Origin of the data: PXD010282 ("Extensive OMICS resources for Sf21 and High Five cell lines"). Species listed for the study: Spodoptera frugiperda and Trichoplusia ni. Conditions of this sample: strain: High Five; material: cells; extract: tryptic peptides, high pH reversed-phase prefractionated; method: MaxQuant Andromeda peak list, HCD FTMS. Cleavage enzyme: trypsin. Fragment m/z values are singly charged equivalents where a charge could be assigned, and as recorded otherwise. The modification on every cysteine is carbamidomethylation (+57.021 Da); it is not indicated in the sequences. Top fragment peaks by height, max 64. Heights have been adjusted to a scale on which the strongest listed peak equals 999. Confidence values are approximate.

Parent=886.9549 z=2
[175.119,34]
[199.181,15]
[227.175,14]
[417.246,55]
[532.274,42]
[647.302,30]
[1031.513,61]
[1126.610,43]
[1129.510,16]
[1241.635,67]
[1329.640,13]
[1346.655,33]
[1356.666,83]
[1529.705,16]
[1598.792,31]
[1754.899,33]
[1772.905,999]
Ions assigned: 175.12: y1, 417.25: y3, 532.27: y4, 647.30: y5, 1031.51: y8, 1346.66: y11, 227.18: b2, 1126.61: b10, 1241.64: b11, 1356.67: b12, 1598.79: b14, 1129.51: y9-NH3, 1329.64: y11-NH3, 1529.71: y13-NH3, 199.18: a2, 1772.91: prec
Ranking: {"ILAESLDRIDDDLER": "very strong"}
Mods: none; Formula: C74H125N21O29; Theoretical neutral mass: 1771.8952 Da; Precursor error: +0.0 ppm; Share of listed intensity explained: 98%; Species: Trichoplusia ni; Precursor neutral mass: 1771.895 Da; Residues the ladder does not order: A3-E4, S5-D7, R8-D10, L13-E14